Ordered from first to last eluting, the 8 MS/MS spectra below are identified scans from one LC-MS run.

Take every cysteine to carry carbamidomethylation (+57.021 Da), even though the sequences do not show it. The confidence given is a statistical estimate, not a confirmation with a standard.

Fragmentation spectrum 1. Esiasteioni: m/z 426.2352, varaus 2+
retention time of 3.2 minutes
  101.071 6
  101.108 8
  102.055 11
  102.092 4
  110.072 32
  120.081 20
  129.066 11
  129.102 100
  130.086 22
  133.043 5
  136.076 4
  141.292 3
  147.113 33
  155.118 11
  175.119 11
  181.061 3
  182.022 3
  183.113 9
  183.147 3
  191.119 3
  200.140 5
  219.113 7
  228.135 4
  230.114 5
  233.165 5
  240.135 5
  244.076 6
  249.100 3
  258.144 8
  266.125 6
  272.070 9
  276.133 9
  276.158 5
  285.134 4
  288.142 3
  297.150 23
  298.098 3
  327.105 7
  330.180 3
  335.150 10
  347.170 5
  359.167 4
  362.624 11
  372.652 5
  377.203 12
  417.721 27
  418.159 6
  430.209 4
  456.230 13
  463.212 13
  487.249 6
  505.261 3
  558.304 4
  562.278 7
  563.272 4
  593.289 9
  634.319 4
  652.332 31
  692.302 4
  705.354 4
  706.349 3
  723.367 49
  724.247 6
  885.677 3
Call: KAFQTEK
Chance of being right: 0.99
Next best: none found
Error: +1.1 ppm | Backbone bonds with an ion: 6 of 6 | Organism: Salmo salar | Stretches of unproven order: none
Peak assignments:
  101.071 6 [immonium Q]
  101.108 8 [a1+]
  102.055 11 [immonium E]
  102.092 4 [n/a]
  110.072 32 [n/a]
  120.081 20 [immonium F]
  129.066 11 [n/a]
  129.102 100 [y1-H2O+]
  130.086 22 [y1-NH3+]
  133.043 5 [n/a]
  136.076 4 [n/a]
  141.292 3 [n/a]
  147.113 33 [y1+]
  155.118 11 [n/a]
  175.119 11 [n/a]
  181.061 3 [n/a]
  182.022 3 [n/a]
  183.113 9 [b2-NH3+]
  183.147 3 [n/a]
  191.119 3 [n/a]
  200.140 5 [b2+]
  219.113 7 [n/a]
  228.135 4 [n/a]
  230.114 5 [n/a]
  233.165 5 [n/a]
  240.135 5 [n/a]
  244.076 6 [n/a]
  249.100 3 [n/a]
  258.144 8 [y2-H2O+]
  266.125 6 [n/a]
  272.070 9 [n/a]
  276.133 9 [n/a]
  276.158 5 [y2+]
  285.134 4 [n/a]
  288.142 3 [n/a]
  297.150 23 [n/a]
  298.098 3 [n/a]
  327.105 7 [n/a]
  330.180 3 [b3-NH3+]
  335.150 10 [n/a]
  347.170 5 [internal AFQ]
  359.167 4 [n/a]
  362.624 11 [n/a]
  372.652 5 [n/a]
  377.203 12 [y3+]
  417.721 27 [prec-NH3++]
  418.159 6 [n/a]
  430.209 4 [n/a]
  456.230 13 [n/a]
  463.212 13 [n/a]
  487.249 6 [y4-H2O+]
  505.261 3 [y4+]
  558.304 4 [b5-H2O+]
  562.278 7 [n/a]
  563.272 4 [n/a]
  593.289 9 [n/a]
  634.319 4 [y5-H2O+]
  652.332 31 [y5+]
  692.302 4 [n/a]
  705.354 4 [b6+]
  706.349 3 [n/a]
  723.367 49 [y6+]
  724.247 6 [n/a]
  885.677 3 [n/a]

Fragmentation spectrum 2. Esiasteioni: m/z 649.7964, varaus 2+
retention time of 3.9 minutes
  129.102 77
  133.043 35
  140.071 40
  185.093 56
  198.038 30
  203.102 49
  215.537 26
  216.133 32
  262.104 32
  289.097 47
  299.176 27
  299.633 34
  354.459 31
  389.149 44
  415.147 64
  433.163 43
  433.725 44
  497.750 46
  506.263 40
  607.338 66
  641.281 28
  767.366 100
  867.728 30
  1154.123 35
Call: ETSDVCSSASKK
Chance of being right: 0.90
Next best: none found
Error: -2.9 ppm | Backbone bonds with an ion: 3 of 11 | Stretches of unproven order: E1-D4, S7-K12
Peak assignments:
  129.102 77 [y1-H2O+]
  133.043 35 [immonium C(cam)]
  140.071 40 [n/a]
  185.093 56 [n/a]
  198.038 30 [n/a]
  203.102 49 [a2+]
  215.537 26 [n/a]
  216.133 32 [n/a]
  262.104 32 [n/a]
  289.097 47 [n/a]
  299.176 27 [n/a]
  299.633 34 [n/a]
  354.459 31 [n/a]
  389.149 44 [n/a]
  415.147 64 [b4-H2O+]
  433.163 43 [b4+]
  433.725 44 [y8++]
  497.750 46 [n/a]
  506.263 40 [n/a]
  607.338 66 [y6+]
  641.281 28 [prec-NH3++]
  767.366 100 [y7+]
  867.728 30 [n/a]
  1154.123 35 [n/a]

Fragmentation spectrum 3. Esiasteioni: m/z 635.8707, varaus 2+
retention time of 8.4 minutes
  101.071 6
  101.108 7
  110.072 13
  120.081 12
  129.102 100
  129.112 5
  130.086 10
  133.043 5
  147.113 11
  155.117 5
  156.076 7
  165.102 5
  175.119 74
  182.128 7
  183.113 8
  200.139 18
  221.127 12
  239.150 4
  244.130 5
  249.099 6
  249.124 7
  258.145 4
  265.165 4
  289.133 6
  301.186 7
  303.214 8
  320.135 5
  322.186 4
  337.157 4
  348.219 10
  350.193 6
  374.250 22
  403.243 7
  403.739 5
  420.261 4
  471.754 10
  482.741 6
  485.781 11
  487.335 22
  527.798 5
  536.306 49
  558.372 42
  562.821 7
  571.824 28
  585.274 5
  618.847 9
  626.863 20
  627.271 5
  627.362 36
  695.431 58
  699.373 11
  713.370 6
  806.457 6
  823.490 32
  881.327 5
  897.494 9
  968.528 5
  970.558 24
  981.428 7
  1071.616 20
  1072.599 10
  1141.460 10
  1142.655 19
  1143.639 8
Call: KATFQHAIAKR
Chance of being right: 0.99
Next best: none found
Error: -2.9 ppm | Backbone bonds with an ion: 10 of 10 | Organism: Salmo salar | Stretches of unproven order: none
Peak assignments:
  101.071 6 [immonium Q]
  101.108 7 [a1+]
  110.072 13 [immonium H]
  120.081 12 [immonium F]
  129.102 100 [n/a]
  129.112 5 [immonium R]
  130.086 10 [n/a]
  133.043 5 [n/a]
  147.113 11 [n/a]
  155.117 5 [n/a]
  156.076 7 [n/a]
  165.102 5 [n/a]
  175.119 74 [y1+]
  182.128 7 [b2-H2O+]
  183.113 8 [b2-NH3+]
  200.139 18 [b2+]
  221.127 12 [internal TF-CO]
  239.150 4 [n/a]
  244.130 5 [n/a]
  249.099 6 [n/a]
  249.124 7 [internal TF]
  258.145 4 [n/a]
  265.165 4 [n/a]
  289.133 6 [n/a]
  301.186 7 [b3+]
  303.214 8 [y2+]
  320.135 5 [n/a]
  322.186 4 [internal HAI]
  337.157 4 [n/a]
  348.219 10 [y6++]
  350.193 6 [n/a]
  374.250 22 [y3+]
  403.243 7 [n/a]
  403.739 5 [y7-NH3++]
  420.261 4 [n/a]
  471.754 10 [n/a]
  482.741 6 [n/a]
  485.781 11 [y8++]
  487.335 22 [y4+]
  527.798 5 [y9-NH3++]
  536.306 49 [y9++]
  558.372 42 [y5+]
  562.821 7 [y10-H2O++]
  571.824 28 [y10++]
  585.274 5 [n/a]
  618.847 9 [n/a]
  626.863 20 [prec-H2O++]
  627.271 5 [n/a]
  627.362 36 [prec-NH3++]
  695.431 58 [y6+]
  699.373 11 [n/a]
  713.370 6 [b6+]
  806.457 6 [y7-NH3+]
  823.490 32 [y7+]
  881.327 5 [n/a]
  897.494 9 [b8+]
  968.528 5 [b9+]
  970.558 24 [y8+]
  981.428 7 [n/a]
  1071.616 20 [y9+]
  1072.599 10 [n/a]
  1141.460 10 [n/a]
  1142.655 19 [n/a]
  1143.639 8 [n/a]

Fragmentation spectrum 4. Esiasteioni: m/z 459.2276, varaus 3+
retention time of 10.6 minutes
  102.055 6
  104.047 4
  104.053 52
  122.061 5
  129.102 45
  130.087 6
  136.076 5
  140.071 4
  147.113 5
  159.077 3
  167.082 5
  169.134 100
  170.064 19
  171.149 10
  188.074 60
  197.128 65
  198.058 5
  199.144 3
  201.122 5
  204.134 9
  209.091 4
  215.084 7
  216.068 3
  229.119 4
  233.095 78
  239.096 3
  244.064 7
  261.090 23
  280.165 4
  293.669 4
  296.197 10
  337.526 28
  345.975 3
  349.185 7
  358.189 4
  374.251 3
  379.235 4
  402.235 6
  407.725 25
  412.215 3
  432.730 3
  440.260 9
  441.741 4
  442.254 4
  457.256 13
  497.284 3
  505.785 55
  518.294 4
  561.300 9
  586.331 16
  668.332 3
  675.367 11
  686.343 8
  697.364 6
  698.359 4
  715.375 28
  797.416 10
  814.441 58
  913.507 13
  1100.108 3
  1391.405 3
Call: KDSSGSVSEPPTGK
Chance of being right: 0.85
Next best: none found
Error: -1.2 ppm | Backbone bonds with an ion: 5 of 13 | Stretches of unproven order: K1-S6, S8-P10, P11-T12
Peak assignments:
  102.055 6 [immonium E]
  104.047 4 [n/a]
  104.053 52 [n/a]
  122.061 5 [n/a]
  129.102 45 [y1-H2O+]
  130.087 6 [y1-NH3+]
  136.076 5 [n/a]
  140.071 4 [n/a]
  147.113 5 [y1+]
  159.077 3 [n/a]
  167.082 5 [n/a]
  169.134 100 [n/a]
  170.064 19 [n/a]
  171.149 10 [n/a]
  188.074 60 [n/a]
  197.128 65 [n/a]
  198.058 5 [n/a]
  199.144 3 [n/a]
  201.122 5 [n/a]
  204.134 9 [y2+]
  209.091 4 [n/a]
  215.084 7 [n/a]
  216.068 3 [n/a]
  229.119 4 [n/a]
  233.095 78 [n/a]
  239.096 3 [n/a]
  244.064 7 [n/a]
  261.090 23 [n/a]
  280.165 4 [n/a]
  293.669 4 [n/a]
  296.197 10 [n/a]
  337.526 28 [n/a]
  345.975 3 [n/a]
  349.185 7 [y7-H2O++]
  358.189 4 [y7++]
  374.251 3 [n/a]
  379.235 4 [n/a]
  402.235 6 [y4+]
  407.725 25 [y8++]
  412.215 3 [n/a]
  432.730 3 [n/a]
  440.260 9 [n/a]
  441.741 4 [n/a]
  442.254 4 [n/a]
  457.256 13 [n/a]
  497.284 3 [n/a]
  505.785 55 [n/a]
  518.294 4 [n/a]
  561.300 9 [n/a]
  586.331 16 [n/a]
  668.332 3 [n/a]
  675.367 11 [n/a]
  686.343 8 [n/a]
  697.364 6 [y7-H2O+]
  698.359 4 [n/a]
  715.375 28 [y7+]
  797.416 10 [y8-NH3+]
  814.441 58 [y8+]
  913.507 13 [n/a]
  1100.108 3 [n/a]
  1391.405 3 [n/a]

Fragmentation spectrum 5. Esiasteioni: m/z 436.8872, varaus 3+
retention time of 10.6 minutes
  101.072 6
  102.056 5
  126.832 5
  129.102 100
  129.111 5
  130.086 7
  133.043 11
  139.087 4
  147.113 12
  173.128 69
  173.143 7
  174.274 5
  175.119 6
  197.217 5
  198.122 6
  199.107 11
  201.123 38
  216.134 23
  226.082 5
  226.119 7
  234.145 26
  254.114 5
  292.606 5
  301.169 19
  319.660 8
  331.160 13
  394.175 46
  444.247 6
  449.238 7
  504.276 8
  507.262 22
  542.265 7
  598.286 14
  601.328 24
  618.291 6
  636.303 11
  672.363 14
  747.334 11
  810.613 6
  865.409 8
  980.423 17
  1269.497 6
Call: LSKDTQEICSK
Chance of being right: 0.99
Next best: none found
Error: +0.5 ppm | Backbone bonds with an ion: 8 of 10 | Organism: Salmo salar | Stretches of unproven order: K3-D4, T5-Q6
Peak assignments:
  101.072 6 [immonium Q]
  102.056 5 [immonium E]
  126.832 5 [n/a]
  129.102 100 [y1-H2O+]
  129.111 5 [n/a]
  130.086 7 [y1-NH3+]
  133.043 11 [immonium C(cam)]
  139.087 4 [n/a]
  147.113 12 [y1+]
  173.128 69 [a2+]
  173.143 7 [n/a]
  174.274 5 [n/a]
  175.119 6 [n/a]
  197.217 5 [n/a]
  198.122 6 [n/a]
  199.107 11 [n/a]
  201.123 38 [b2+]
  216.134 23 [y2-H2O+]
  226.082 5 [n/a]
  226.119 7 [n/a]
  234.145 26 [y2+]
  254.114 5 [n/a]
  292.606 5 [n/a]
  301.169 19 [n/a]
  319.660 8 [n/a]
  331.160 13 [internal SKD]
  394.175 46 [y3+]
  444.247 6 [b4+]
  449.238 7 [b8-H2O++]
  504.276 8 [n/a]
  507.262 22 [y4+]
  542.265 7 [n/a]
  598.286 14 [y10++]
  601.328 24 [n/a]
  618.291 6 [y5-H2O+]
  636.303 11 [y5+]
  672.363 14 [n/a]
  747.334 11 [y6-NH3+]
  810.613 6 [n/a]
  865.409 8 [y7+]
  980.423 17 [n/a]
  1269.497 6 [n/a]

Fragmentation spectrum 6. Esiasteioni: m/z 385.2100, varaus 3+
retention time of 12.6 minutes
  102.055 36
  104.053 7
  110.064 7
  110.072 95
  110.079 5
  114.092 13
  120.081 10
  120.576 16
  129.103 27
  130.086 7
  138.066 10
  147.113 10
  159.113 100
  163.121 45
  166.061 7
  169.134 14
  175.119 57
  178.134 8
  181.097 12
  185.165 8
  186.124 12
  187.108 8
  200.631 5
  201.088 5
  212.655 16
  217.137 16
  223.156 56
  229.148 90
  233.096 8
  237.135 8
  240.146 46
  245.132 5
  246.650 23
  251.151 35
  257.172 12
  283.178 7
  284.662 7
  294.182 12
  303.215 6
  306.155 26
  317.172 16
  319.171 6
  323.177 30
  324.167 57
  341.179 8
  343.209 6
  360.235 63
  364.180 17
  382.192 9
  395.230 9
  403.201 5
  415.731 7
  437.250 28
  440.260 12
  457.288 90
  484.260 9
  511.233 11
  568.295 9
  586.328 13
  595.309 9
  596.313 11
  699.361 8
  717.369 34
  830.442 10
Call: SVHIMEPGKR
Chance of being right: 0.99
Next best: none found
Error: +0.7 ppm | Backbone bonds with an ion: 8 of 9 | Stretches of unproven order: S1-V2
Peak assignments:
  102.055 36 [immonium E]
  104.053 7 [immonium M]
  110.064 7 [n/a]
  110.072 95 [immonium H]
  110.079 5 [n/a]
  114.092 13 [n/a]
  120.081 10 [n/a]
  120.576 16 [n/a]
  129.103 27 [n/a]
  130.086 7 [n/a]
  138.066 10 [n/a]
  147.113 10 [n/a]
  159.113 100 [a2+]
  163.121 45 [n/a]
  166.061 7 [n/a]
  169.134 14 [n/a]
  175.119 57 [y1+]
  178.134 8 [n/a]
  181.097 12 [n/a]
  185.165 8 [n/a]
  186.124 12 [internal GK]
  187.108 8 [b2+]
  200.631 5 [n/a]
  201.088 5 [n/a]
  212.655 16 [n/a]
  217.137 16 [internal IM-CO]
  223.156 56 [internal HI-CO]
  229.148 90 [y4++]
  233.096 8 [n/a]
  237.135 8 [internal VH]
  240.146 46 [n/a]
  245.132 5 [internal IM]
  246.650 23 [n/a]
  251.151 35 [internal HI]
  257.172 12 [n/a]
  283.178 7 [internal PGK]
  284.662 7 [y5-H2O++]
  294.182 12 [n/a]
  303.215 6 [y2+]
  306.155 26 [b3-H2O+]
  317.172 16 [n/a]
  319.171 6 [n/a]
  323.177 30 [y8+++]
  324.167 57 [b3+]
  341.179 8 [n/a]
  343.209 6 [y3-NH3+]
  360.235 63 [y3+]
  364.180 17 [n/a]
  382.192 9 [internal HIM]
  395.230 9 [n/a]
  403.201 5 [n/a]
  415.731 7 [y7++]
  437.250 28 [b4+]
  440.260 12 [y4-NH3+]
  457.288 90 [y4+]
  484.260 9 [y8++]
  511.233 11 [internal HIME]
  568.295 9 [b5+]
  586.328 13 [y5+]
  595.309 9 [n/a]
  596.313 11 [n/a]
  699.361 8 [y6-H2O+]
  717.369 34 [y6+]
  830.442 10 [n/a]

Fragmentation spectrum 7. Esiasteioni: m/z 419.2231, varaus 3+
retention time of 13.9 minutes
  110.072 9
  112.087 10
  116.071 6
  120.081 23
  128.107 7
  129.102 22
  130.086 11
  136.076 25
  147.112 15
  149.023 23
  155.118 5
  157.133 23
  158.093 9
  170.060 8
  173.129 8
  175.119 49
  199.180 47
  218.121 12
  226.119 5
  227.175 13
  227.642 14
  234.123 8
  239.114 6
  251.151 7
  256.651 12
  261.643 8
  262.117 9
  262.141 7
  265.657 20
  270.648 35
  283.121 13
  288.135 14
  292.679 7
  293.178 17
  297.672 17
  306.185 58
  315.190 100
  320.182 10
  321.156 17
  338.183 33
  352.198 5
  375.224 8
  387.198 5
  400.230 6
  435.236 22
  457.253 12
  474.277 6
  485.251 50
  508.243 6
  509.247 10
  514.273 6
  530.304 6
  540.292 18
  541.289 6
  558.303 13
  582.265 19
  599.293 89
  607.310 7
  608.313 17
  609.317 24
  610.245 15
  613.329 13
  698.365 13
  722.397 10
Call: RKDGTVNFYR
Chance of being right: 0.99
Next best: none found
Error: +0.4 ppm | Backbone bonds with an ion: 7 of 9 | Organism: Salmo salar | Stretches of unproven order: R1-D3
Peak assignments:
  110.072 9 [n/a]
  112.087 10 [immonium R-NH3]
  116.071 6 [n/a]
  120.081 23 [immonium F]
  128.107 7 [n/a]
  129.102 22 [n/a]
  130.086 11 [n/a]
  136.076 25 [immonium Y]
  147.112 15 [n/a]
  149.023 23 [n/a]
  155.118 5 [n/a]
  157.133 23 [n/a]
  158.093 9 [y1-NH3+]
  170.060 8 [n/a]
  173.129 8 [n/a]
  175.119 49 [y1+]
  199.180 47 [n/a]
  218.121 12 [n/a]
  226.119 5 [n/a]
  227.175 13 [n/a]
  227.642 14 [n/a]
  234.123 8 [n/a]
  239.114 6 [n/a]
  251.151 7 [n/a]
  256.651 12 [n/a]
  261.643 8 [n/a]
  262.117 9 [n/a]
  262.141 7 [n/a]
  265.657 20 [n/a]
  270.648 35 [b5-H2O++]
  283.121 13 [n/a]
  288.135 14 [n/a]
  292.679 7 [n/a]
  293.178 17 [n/a]
  297.672 17 [n/a]
  306.185 58 [n/a]
  315.190 100 [n/a]
  320.182 10 [b6-H2O++]
  321.156 17 [y2-NH3+]
  338.183 33 [y2+]
  352.198 5 [n/a]
  375.224 8 [n/a]
  387.198 5 [n/a]
  400.230 6 [b3+]
  435.236 22 [n/a]
  457.253 12 [b4+]
  474.277 6 [n/a]
  485.251 50 [y3+]
  508.243 6 [n/a]
  509.247 10 [n/a]
  514.273 6 [n/a]
  530.304 6 [a5+]
  540.292 18 [b5-H2O+]
  541.289 6 [n/a]
  558.303 13 [b5+]
  582.265 19 [y4-NH3+]
  599.293 89 [y4+]
  607.310 7 [n/a]
  608.313 17 [n/a]
  609.317 24 [n/a]
  610.245 15 [n/a]
  613.329 13 [n/a]
  698.365 13 [y5+]
  722.397 10 [n/a]

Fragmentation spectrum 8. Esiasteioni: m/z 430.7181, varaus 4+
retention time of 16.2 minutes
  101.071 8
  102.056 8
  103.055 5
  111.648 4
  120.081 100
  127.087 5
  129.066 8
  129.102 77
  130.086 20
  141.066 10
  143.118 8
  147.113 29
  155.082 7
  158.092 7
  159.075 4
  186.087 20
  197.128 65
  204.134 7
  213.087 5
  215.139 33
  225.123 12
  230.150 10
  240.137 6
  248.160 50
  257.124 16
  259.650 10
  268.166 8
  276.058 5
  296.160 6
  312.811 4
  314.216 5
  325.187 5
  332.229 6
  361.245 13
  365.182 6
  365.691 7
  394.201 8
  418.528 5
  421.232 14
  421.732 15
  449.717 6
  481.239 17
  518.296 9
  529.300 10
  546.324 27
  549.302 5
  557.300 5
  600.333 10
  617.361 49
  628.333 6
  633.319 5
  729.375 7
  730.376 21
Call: FGLKEETQGPDGEKGK
Chance of being right: 0.90
Next best: none found
Error: -2.5 ppm | Backbone bonds with an ion: 7 of 15 | Organism: Salmo salar | Stretches of unproven order: F1-Q8, G12-E13
Peak assignments:
  101.071 8 [immonium Q]
  102.056 8 [immonium E]
  103.055 5 [n/a]
  111.648 4 [n/a]
  120.081 100 [immonium F]
  127.087 5 [n/a]
  129.066 8 [n/a]
  129.102 77 [y1-H2O+]
  130.086 20 [y1-NH3+]
  141.066 10 [n/a]
  143.118 8 [n/a]
  147.113 29 [y1+]
  155.082 7 [n/a]
  158.092 7 [n/a]
  159.075 4 [n/a]
  186.087 20 [n/a]
  197.128 65 [n/a]
  204.134 7 [y2+]
  213.087 5 [n/a]
  215.139 33 [n/a]
  225.123 12 [n/a]
  230.150 10 [n/a]
  240.137 6 [n/a]
  248.160 50 [n/a]
  257.124 16 [n/a]
  259.650 10 [y5++]
  268.166 8 [n/a]
  276.058 5 [n/a]
  296.160 6 [n/a]
  312.811 4 [n/a]
  314.216 5 [n/a]
  325.187 5 [n/a]
  332.229 6 [y3+]
  361.245 13 [n/a]
  365.182 6 [n/a]
  365.691 7 [y7++]
  394.201 8 [y8++]
  418.528 5 [n/a]
  421.232 14 [n/a]
  421.732 15 [n/a]
  449.717 6 [y9-NH3++]
  481.239 17 [n/a]
  518.296 9 [y5+]
  529.300 10 [n/a]
  546.324 27 [n/a]
  549.302 5 [n/a]
  557.300 5 [n/a]
  600.333 10 [n/a]
  617.361 49 [n/a]
  628.333 6 [n/a]
  633.319 5 [y6+]
  729.375 7 [n/a]
  730.376 21 [y7+]

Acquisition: Species of origin: Salmo salar. Serum diluted in Tris/SDS buffer, reduced with DTT, FASP clean-up, iodoacetamide alkylation, trypsin digestion, C18 StageTip desalting; 60 min C18 nanoLC gradient, Q Exactive data-dependent top-12 HCD, label-free. Sample details: material: blood serum. Proteins were subjected to digestion with trypsin. Instrument: Q Exactive (fragmentation by HCD).